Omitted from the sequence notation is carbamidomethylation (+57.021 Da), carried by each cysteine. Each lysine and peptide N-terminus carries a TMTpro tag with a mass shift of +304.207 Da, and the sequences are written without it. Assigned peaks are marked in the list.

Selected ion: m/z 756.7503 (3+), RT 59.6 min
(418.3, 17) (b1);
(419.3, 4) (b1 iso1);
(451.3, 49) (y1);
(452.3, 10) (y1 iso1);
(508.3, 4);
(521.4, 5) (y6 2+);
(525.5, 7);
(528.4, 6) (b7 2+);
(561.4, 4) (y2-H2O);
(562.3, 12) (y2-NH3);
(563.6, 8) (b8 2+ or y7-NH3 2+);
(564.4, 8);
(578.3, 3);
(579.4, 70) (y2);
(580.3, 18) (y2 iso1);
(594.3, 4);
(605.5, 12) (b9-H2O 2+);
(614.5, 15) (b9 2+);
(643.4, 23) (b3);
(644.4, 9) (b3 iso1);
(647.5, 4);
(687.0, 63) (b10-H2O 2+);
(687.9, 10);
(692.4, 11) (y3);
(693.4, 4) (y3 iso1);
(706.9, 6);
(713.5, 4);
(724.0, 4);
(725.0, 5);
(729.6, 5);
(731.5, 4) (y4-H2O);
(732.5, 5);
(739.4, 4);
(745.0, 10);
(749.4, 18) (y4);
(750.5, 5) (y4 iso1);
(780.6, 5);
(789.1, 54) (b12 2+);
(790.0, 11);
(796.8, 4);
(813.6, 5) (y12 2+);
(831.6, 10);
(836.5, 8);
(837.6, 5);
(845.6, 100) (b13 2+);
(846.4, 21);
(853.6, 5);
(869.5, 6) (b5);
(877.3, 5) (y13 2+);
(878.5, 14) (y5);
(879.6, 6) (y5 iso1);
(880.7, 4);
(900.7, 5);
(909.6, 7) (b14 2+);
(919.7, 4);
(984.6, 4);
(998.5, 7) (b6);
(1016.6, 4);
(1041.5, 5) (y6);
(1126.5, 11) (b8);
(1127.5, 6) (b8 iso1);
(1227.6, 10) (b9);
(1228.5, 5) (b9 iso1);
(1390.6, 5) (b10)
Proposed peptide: LPQPEEGATYEGIQK
Match confidence: 95%
Alternatives: IPQPEEGATYEGIQK, 5%
Chemical formula: C89[13C]14H164N20[15N]4O32
Theoretical neutral mass: 2267.2295 Da
Mass error: -0.2 ppm
Stretches of unproven order: P4-E5

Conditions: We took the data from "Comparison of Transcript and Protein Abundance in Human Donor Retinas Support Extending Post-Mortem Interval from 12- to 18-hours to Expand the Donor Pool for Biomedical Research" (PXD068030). The sample derives from Homo sapiens. Recorded for this sample: material: retina (macular punch inferior to fovea); mixed in multiplex: post-mortem interval 12 h and 18 h, 7 donors; fraction: high pH fraction 22% acetonitrile. Proteins were subjected to digestion with trypsin. Data were collected with CID fragmentation on Orbitrap Eclipse. Fragment masses are of low resolution, good to about 0.5 m/z.